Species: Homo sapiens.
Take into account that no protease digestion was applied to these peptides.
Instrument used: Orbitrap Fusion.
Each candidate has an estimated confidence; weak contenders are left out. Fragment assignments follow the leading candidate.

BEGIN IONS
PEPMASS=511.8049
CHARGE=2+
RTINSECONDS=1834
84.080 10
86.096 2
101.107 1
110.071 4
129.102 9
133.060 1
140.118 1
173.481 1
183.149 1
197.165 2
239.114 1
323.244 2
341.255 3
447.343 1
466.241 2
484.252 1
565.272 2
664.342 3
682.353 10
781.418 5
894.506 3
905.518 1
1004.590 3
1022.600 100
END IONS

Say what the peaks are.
[(484.252, "y4"), (682.353, "y6"), (781.418, "y7"), (894.506, "y8"), (341.255, "b3"), (905.518, "b8"), (466.241, "y4-H2O"), (664.342, "y6-H2O"), (323.244, "b3-H2O"), (101.107, "a1"), (1022.600, "p"), (565.272, "int(PTHTQ)"), (84.080, "imm K-NH3"), (86.096, "imm L/I"), (110.071, "imm H")]

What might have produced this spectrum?
KLVPTHTQV (confident, 99%)

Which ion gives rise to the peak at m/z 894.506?
The identity of the m/z 894.506 peak is y8: the last 8 residues (LVPTHTQV), charge 1+.